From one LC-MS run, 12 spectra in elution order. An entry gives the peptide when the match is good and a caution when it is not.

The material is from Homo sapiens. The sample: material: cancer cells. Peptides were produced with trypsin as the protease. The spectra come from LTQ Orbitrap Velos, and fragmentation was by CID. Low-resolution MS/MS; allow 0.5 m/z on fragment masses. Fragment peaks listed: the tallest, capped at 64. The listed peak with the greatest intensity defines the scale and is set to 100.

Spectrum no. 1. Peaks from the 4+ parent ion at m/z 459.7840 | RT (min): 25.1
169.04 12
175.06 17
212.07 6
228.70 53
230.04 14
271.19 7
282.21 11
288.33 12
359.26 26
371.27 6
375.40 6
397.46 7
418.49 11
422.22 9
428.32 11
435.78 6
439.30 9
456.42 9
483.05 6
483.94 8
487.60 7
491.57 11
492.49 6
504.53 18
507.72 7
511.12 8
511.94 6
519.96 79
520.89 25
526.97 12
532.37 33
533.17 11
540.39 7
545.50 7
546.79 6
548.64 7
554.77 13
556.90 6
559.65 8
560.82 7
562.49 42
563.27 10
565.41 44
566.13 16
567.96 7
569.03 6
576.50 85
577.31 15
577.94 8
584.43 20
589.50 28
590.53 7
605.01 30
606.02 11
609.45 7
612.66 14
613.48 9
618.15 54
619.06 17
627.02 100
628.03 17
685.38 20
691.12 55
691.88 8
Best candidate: no confident match
Precursor neutral mass: 1835.107 Da

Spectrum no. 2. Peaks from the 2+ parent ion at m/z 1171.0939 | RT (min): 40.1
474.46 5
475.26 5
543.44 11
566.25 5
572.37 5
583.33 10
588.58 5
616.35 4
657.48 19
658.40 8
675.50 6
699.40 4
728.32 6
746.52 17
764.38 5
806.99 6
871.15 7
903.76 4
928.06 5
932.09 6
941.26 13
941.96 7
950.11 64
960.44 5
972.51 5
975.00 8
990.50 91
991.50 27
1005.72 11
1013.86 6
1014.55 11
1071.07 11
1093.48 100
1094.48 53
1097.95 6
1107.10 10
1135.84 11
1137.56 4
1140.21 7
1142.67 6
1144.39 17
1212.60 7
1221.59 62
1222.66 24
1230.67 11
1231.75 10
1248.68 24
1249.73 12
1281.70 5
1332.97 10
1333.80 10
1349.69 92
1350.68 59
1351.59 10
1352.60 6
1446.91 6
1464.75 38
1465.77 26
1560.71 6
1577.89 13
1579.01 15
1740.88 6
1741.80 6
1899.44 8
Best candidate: EAIEGTYIDKKCPFTGNVSIR
Match confidence: good
Taxon: Homo sapiens
Precursor neutral mass: 2340.173 Da
Ion assignments:
y4 474.46
b6-18 583.33
y12(2+) 675.50
y7-18 728.32
y7 746.52
b7 764.38
y15(2+) 871.15
y17(2+) 950.11
y9-18 972.51
y9 990.50
y9 M+1 991.50
y18-18(2+) 1005.72
y18(2+) 1014.55
y19(2+) 1071.07
y10 1093.48
y10 M+1 1094.48
y11 1221.59
y11 M+1 1222.66
b11-18 1230.67
b11-18 M+1 1231.75
b11 1248.68
b11 M+1 1249.73
y12 1349.69
y12 M+1 1350.68
y13 1464.75
y13 M+1 1465.77
y14-17 1560.71
y14 1577.89
y14 M+1 1579.01
y15 1740.88
y15 M+1 1741.80

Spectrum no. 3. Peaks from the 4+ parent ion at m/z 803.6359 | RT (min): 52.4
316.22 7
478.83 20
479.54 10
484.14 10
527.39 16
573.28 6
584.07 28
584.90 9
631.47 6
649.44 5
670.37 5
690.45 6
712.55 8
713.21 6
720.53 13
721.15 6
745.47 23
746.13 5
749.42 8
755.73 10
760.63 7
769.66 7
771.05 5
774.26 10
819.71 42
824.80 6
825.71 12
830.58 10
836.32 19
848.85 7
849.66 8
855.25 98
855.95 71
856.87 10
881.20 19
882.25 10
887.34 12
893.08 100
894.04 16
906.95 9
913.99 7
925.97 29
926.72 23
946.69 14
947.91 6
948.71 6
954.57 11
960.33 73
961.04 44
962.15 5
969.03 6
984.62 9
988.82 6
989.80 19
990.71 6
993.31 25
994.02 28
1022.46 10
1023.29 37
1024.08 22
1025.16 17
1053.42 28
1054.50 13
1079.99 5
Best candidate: FSVCVLGDQQHCDEAKAVDIPHMDIEALK
Match confidence: good
Taxon: Homo sapiens
Precursor neutral mass: 3210.514 Da
Ion assignments:
b3-18 316.22
y8(2+) 478.83
y9(2+) or y14(3+) 527.39
y5 573.28
y10(2+) 584.07
b6-18 631.47
b6 649.44
y6-18 670.37
y19(3+) 712.55
b20(3+) 720.53
y7 819.71
y22(3+) or b23-18(3+) 836.32
y23(3+) 855.25
b16(2+) 881.20
y24(3+) 893.08
y25(3+) 925.97
y26(3+) 960.33
y27(3+) 993.31
y28(3+) or b28(3+) 1022.46
b19(2+) 1023.29
y9 1053.42
y9 M+1 1054.50
b20(2+) 1079.99

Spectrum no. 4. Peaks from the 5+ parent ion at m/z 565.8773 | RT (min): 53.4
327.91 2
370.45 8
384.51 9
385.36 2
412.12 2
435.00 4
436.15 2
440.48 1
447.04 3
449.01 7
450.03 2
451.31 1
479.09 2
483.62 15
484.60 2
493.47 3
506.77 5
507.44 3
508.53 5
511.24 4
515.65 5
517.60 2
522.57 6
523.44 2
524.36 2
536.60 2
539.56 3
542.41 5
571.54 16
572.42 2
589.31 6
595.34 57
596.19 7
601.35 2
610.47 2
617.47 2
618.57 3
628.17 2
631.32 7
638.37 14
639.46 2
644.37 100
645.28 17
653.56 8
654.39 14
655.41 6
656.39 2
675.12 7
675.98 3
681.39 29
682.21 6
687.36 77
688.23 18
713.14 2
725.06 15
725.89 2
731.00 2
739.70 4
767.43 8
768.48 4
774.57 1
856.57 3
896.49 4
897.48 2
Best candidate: SKGYAFIEFASFEDAKEALNSCNKR
Match confidence: good
Taxon: Homo sapiens
Precursor neutral mass: 2824.350 Da
Ion assignments:
b7(2+) 384.51
y15(3+) 571.54
y16(3+) 595.34
y17(3+) 644.37
b6 654.39
b6 M+1 655.41
y18(3+) 687.36
y19(3+) 725.06
b7 767.43
b7 M+1 768.48
y15(2+) 856.57

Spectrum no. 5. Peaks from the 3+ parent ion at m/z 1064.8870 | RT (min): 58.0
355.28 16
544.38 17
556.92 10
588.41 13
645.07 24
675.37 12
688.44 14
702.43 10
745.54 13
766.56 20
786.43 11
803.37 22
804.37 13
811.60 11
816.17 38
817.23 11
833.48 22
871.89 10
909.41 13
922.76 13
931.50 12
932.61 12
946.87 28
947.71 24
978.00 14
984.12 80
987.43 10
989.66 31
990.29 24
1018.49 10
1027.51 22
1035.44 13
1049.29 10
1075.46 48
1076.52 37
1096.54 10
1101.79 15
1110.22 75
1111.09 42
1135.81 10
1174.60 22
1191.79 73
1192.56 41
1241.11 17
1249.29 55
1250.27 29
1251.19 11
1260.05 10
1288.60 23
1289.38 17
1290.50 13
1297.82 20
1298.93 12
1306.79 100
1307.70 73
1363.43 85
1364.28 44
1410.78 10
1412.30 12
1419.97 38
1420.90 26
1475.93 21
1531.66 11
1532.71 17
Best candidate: IIQLLDDYPKCFIVGADNVGSKQMQQIR
Match confidence: good
Precursor neutral mass: 3191.639 Da
Ion assignments:
b3 355.28
y4 or y15(3+) 544.38
y11(2+) 645.07
y5 675.37
y14(2+) 766.56
y6 803.37
y6 M+1 804.37
y15(2+) 816.17
y24(3+) 909.41
y7 931.50
y25(3+) 946.87
y26(3+) 989.66
y8 1018.49
y27(3+) 1027.51
y9 1075.46
y9 M+1 1076.52
y20(2+) 1110.22
y10 1174.60
y21(2+) 1191.79
y22(2+) 1249.29
b23(2+) 1260.05
y11 1288.60
y23(2+) 1306.79
y24(2+) 1363.43
y25-18(2+) 1410.78
y25(2+) 1419.97
y14 1531.66

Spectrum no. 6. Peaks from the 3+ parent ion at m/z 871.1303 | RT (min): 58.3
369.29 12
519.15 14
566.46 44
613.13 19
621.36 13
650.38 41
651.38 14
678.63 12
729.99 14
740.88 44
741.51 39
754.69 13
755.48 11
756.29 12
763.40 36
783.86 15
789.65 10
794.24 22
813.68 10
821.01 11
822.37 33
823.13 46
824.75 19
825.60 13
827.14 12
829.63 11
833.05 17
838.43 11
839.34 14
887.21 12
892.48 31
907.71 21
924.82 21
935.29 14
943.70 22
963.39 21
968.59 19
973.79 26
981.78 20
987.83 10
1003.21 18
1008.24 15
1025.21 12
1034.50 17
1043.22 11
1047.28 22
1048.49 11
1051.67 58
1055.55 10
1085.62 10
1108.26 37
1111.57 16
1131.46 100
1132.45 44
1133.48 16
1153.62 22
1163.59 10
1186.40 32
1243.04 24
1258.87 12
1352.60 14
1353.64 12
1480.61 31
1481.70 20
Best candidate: LALVISELEGKAQQPAAELMQDTR
Match confidence: firm
Formula: C112H191N31O38S
Bond coverage: 18 of 23
Taxon: Homo sapiens
Precursor neutral mass: 2610.369 Da
Order taken from the database: L1-V4, D22-R24
Ion assignments:
y4 519.15
y10(2+) 566.46
b12(2+) 613.13
y5 650.38
y5 M+1 651.38
y13(2+) 729.99
b14(2+) 740.88
y6 763.40
b15(2+) 789.65
y14(2+) 794.24
y15(2+) 822.37
b8 839.34
y16(2+) 887.21
y7 892.48
b18(2+) 924.82
y17(2+) 943.70
y8 963.39
b9 968.59
b19(2+) 981.78
y18(2+) 1008.24
y9 1034.50
b20(2+) 1047.28
y19(2+) 1051.67
y20(2+) 1108.26
b21(2+) 1111.57
y10 1131.46
y10 M+1 1132.45
b11 1153.62
b13 1352.60
b13 M+1 1353.64
b14 1480.61
b14 M+1 1481.70

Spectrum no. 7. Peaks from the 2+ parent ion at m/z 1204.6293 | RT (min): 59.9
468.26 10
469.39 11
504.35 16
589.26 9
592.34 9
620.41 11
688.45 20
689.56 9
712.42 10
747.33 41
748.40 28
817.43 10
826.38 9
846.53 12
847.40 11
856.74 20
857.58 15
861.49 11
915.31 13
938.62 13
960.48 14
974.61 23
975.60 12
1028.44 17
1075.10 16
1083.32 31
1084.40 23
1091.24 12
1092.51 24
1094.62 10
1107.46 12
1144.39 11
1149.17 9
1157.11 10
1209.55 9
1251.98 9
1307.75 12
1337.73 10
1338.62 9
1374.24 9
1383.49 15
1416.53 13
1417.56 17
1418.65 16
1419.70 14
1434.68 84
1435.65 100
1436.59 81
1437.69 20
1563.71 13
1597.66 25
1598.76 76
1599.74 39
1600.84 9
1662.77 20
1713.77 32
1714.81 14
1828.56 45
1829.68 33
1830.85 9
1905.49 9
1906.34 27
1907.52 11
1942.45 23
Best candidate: IIQLLDDYPKCFIVGADNVGSK
Match confidence: good
Precursor neutral mass: 2407.244 Da
Ion assignments:
b4 468.26
y5 504.35
y8 747.33
y9 846.53
b8 974.61
b8 M+1 975.60
y12 1209.55
y13 1337.73
y13 M+1 1338.62
y14 1434.68
y15 1597.66

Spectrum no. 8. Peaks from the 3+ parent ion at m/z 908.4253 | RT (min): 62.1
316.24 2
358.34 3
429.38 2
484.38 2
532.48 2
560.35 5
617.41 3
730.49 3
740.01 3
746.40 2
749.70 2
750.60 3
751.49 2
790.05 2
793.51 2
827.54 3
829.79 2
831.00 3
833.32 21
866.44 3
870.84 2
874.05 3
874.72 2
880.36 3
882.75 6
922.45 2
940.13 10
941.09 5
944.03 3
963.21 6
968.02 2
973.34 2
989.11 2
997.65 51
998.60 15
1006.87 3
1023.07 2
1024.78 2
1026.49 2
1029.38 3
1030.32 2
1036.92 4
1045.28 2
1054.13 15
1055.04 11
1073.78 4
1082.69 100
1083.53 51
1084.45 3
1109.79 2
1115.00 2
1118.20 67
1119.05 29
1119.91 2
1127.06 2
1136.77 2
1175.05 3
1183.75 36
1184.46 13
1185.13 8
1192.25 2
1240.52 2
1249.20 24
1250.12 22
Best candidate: LLMMAGIDDCYTSARGCTATLGNFAK
Match confidence: good
Taxon: Homo sapiens
Precursor neutral mass: 2722.254 Da
Ion assignments:
b3 358.34
b5 560.35
b6 617.41
b7 730.49
y7 750.60
y16(2+) 831.00
y24(3+) 833.32
y17(2+) 882.75
y9 922.45
y18(2+) 940.13
y19(2+) 997.65
y20(2+) 1054.13
y11 1082.69
y11 M+1 1083.53
y22(2+) 1118.20
y23(2+) 1183.75
y24(2+) 1249.20

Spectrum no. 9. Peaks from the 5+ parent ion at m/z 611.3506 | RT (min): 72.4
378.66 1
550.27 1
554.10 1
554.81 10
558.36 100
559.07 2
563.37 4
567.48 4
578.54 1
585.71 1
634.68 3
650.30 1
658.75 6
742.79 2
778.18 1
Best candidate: no reliable match
Precursor neutral mass: 3051.717 Da

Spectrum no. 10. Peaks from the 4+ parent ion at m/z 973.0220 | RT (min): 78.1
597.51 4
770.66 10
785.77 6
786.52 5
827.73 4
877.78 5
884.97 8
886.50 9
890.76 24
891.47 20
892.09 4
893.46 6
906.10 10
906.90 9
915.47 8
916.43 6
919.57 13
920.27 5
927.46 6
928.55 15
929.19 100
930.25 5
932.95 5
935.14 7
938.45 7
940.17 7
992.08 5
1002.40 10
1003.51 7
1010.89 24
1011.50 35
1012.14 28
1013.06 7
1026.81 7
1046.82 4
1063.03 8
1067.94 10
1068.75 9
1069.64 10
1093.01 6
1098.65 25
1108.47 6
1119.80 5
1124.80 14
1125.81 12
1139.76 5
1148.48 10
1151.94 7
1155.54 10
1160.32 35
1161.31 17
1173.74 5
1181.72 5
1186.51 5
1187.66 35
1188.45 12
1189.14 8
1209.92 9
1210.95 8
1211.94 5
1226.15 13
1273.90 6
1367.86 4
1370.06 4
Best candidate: LTDPGLSSLSALSTQVANLPNTVQHMLLSDALTPQKK
Match confidence: good
Formula: C169H286N46O56S
Bond coverage: 9 of 36
Taxon: Homo sapiens
Precursor neutral mass: 3888.059 Da
Order taken from the database: L1-D3, P4-L6, S8-L12, S13-Q15, P20-K37
Ion assignments:
b6 597.51
b19(2+) 935.14
y18(2+) 1011.50
y19(2+) 1067.94
y30(3+) 1069.64
y31(3+) 1098.65
y20(2+) 1124.80
b12 1155.54
y21(2+) 1160.32
y34(3+) 1187.66
y22(2+) 1209.92
y25(2+) 1367.86

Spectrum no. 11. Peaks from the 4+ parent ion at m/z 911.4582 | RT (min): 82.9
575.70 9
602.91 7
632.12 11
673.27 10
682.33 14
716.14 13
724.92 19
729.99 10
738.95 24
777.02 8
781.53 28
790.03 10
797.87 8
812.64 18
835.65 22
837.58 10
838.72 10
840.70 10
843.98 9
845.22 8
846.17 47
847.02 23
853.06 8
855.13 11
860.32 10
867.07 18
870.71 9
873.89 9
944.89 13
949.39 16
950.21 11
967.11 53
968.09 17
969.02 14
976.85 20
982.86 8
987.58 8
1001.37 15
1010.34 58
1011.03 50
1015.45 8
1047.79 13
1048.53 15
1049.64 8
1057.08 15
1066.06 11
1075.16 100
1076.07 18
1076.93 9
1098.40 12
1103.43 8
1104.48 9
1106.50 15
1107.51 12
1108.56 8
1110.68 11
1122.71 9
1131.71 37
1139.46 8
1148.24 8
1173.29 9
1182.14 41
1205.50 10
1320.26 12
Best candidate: SLITSDKGFVTMTLESLEEIQDVSCAWKELNR
Match confidence: good
Taxon: Homo sapiens
Precursor neutral mass: 3641.804 Da
Ion assignments:
y12(2+) 724.92
y13(2+) 781.53
b15(2+) 812.64
y14(2+) 846.17
b9 949.39
b9 M+1 950.21
y16(2+) 967.11
y17(2+) 1010.34
b10 1048.53
b10 M+1 1049.64
y18(2+) 1075.16
y9 1106.50
y9 M+1 1107.51
y19(2+) 1131.71
y20(2+) 1182.14
y10 1205.50

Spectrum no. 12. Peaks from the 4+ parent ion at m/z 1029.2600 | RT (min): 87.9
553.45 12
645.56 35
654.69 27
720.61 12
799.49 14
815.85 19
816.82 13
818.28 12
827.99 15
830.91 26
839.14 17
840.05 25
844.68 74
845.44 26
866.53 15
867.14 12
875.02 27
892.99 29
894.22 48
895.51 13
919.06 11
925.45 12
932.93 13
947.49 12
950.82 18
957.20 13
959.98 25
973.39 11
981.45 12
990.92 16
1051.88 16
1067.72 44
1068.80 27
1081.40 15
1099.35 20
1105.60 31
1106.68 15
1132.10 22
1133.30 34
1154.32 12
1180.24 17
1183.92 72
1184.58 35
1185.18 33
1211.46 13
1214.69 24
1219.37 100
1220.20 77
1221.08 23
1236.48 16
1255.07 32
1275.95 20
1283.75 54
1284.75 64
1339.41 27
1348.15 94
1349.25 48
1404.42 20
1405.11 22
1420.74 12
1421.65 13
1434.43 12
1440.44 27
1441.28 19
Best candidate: TDLRFQSSAVMALQEACEAYLVGLFEDTNLCAIHAKR
Match confidence: good
Taxon: Homo sapiens
Precursor neutral mass: 4113.011 Da
Ion assignments:
b10(2+) 553.45
y15(2+) 844.68
b16(2+) 875.02
y16(2+) 894.22
b18(2+) 990.92
y19(2+) 1067.72
b10 1105.60
b10 M+1 1106.68
y20(2+) 1132.10
y21(2+) 1183.92
y22(2+) 1219.37
b11 1236.48
y23(2+) 1283.75
y24(2+) 1348.15
y25(2+) 1404.42
b13 1420.74